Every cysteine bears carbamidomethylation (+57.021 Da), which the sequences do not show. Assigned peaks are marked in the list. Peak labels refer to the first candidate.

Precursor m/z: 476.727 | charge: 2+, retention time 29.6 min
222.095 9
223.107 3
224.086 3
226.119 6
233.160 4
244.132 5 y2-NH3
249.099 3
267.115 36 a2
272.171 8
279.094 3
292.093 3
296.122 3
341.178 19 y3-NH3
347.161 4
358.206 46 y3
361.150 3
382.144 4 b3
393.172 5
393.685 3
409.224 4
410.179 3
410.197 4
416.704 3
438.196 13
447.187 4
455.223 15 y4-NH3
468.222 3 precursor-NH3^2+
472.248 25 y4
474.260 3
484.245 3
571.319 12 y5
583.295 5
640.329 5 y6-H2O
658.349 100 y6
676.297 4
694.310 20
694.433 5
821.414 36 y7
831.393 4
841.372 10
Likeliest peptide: MYSVNPNK (0.99)
Modifications: none; Formula: C41H65N11O13S; Monoisotopic mass: 951.4484 Da; Explained intensity: 68%; Bonds covered: 5 of 7

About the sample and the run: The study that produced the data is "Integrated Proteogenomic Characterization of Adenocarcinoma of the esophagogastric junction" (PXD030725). The analysed material came from Homo sapiens. Recorded for this sample: material: esophagogastric junction tissue. Proteolysis was carried out with trypsin. Measurements were performed with autoflex as the instrument.